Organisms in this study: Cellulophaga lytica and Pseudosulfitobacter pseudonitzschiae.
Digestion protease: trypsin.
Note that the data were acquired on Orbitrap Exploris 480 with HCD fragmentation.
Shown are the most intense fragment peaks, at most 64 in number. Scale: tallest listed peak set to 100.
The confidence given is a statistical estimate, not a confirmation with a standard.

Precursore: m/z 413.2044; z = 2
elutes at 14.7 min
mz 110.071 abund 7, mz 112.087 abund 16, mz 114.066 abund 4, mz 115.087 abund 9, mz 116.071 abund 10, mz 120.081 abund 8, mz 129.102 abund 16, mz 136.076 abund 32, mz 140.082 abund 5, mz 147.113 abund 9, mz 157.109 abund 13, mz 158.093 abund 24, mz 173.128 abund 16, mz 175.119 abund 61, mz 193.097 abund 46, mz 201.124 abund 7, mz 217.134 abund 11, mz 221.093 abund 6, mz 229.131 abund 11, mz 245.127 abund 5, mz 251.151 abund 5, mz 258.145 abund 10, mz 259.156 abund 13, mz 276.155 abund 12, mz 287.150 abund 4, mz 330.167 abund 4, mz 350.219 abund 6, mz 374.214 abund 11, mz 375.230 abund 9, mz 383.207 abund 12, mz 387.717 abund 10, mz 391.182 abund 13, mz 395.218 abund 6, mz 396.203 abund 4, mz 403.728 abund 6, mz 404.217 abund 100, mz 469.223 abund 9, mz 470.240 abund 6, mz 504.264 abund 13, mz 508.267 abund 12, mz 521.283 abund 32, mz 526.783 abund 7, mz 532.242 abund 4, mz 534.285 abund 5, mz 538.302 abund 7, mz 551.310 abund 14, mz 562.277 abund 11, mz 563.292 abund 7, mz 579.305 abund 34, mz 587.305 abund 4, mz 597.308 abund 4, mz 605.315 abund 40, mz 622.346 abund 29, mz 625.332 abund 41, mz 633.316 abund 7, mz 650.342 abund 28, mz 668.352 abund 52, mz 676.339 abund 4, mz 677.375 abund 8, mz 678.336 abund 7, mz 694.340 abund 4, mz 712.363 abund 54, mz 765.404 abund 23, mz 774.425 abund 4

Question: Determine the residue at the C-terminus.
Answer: Lysine, symbol K.

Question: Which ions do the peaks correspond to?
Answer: y1 = 147.113; y2 = 276.155; y3 = 391.182; y4 = 504.264; y5 = 605.315; b2 = 221.093; y1-H2O = 129.102; y2-H2O = 258.145; y5-H2O = 587.305; b5-H2O = 532.242; a2 = 193.097; Y immonium = 136.076

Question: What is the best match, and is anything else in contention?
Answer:
  GYTLDEK	near certain
Further peaks fit a co-eluting peptide: RFFGAAR (2+), giving y1 = 175.119; y4 = 374.214; b4 = 508.267; y5 = 521.283; b5 = 579.305; b6 = 650.342; y6 = 668.352